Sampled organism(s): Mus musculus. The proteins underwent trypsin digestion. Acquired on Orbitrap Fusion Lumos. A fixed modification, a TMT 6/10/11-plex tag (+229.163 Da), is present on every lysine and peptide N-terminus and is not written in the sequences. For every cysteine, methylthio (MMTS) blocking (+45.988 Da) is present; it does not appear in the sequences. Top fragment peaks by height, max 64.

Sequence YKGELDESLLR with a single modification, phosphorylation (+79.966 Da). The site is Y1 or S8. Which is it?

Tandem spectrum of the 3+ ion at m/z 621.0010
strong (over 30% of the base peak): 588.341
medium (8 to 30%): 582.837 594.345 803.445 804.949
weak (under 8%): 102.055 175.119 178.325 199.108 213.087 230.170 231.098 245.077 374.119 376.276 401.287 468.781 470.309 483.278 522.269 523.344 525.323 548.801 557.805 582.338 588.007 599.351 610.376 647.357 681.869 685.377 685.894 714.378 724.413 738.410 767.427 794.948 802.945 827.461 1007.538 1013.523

The assignment to S8 agrees with b4++ at 468.781, b6++ at 582.837 and b7++ at 647.357, while the assignment to Y1 does not. The site turns out to be S8: YKGELDES[Phospho]LLR.

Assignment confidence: near certain
Marked peaks: 175.119 y1, 401.287 y3, 468.781 b4++, 525.323 b5++, 582.837 b6++, 647.357 b7++, 470.309 y4-H3PO4, 599.351 y5-H3PO4, 714.378 y6-H3PO4, 827.461 y7-H3PO4, 1013.523 y9-H3PO4, 685.894 y10-H3PO4++, 681.869 b8-H3PO4++, 738.410 b9-H3PO4++, 794.948 b10-H3PO4++, 588.341 precursor-H3PO4+++, 245.077 DE internal, 102.055 immonium E, 230.170 intact tag